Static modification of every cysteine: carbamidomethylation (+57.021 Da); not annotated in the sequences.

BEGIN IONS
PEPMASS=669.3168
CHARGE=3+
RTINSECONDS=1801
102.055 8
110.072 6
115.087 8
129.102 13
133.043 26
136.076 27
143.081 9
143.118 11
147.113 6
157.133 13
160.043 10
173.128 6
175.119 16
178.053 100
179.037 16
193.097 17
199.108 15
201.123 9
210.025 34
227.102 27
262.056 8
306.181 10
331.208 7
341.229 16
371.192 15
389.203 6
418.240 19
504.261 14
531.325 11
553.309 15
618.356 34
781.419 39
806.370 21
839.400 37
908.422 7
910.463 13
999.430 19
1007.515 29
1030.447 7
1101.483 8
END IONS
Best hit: AIRPN(+0.98)GGGDCPEYSLSGVR [0.95]
Formula: C83H132N26O30S
Calculated mass: 2004.9323 Da
Explained intensity: 56%
Bonds covered: 11 of 18
Measured neutral mass: 2004.929 Da
Residues whose order the peaks leave open: A1-R3, P4-N5, G6-D9, G17-V18
Annotation: imm(E) (102.055), imm(C(cam)) (133.043), imm(Y) (136.076), a2 (157.133), internal SL-CO (173.128), y1 (175.119), internal PE-CO (199.108), internal SL (201.123), internal PE (227.102), y3 (331.208), b3 (341.229), y4 (418.240), y9++ (504.261), y5 (531.325), b5 (553.309), y6 (618.356), y7 (781.419), b9 (839.400), y8 (910.463), b10 (999.430), y9 (1007.515)

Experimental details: The sample was taken from Macrostomum lignano. Experimental condition: strain: DV1; material: adhesive footprints. Enzyme: trypsin. MS instrument: Q Exactive | fragmentation: HCD.